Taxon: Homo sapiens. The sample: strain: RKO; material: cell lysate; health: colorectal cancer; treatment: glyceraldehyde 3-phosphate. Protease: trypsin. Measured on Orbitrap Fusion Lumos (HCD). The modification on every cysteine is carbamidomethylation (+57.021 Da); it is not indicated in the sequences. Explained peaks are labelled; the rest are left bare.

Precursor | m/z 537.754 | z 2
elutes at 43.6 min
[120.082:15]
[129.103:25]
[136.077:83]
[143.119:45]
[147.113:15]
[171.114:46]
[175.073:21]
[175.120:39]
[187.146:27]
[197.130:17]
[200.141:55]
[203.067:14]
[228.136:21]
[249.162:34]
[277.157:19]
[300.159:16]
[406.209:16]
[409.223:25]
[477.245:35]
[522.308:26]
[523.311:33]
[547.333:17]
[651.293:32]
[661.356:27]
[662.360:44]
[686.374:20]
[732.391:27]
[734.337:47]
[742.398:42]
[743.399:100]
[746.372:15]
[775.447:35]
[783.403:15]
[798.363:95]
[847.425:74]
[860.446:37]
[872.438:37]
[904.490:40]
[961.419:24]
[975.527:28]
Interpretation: unidentified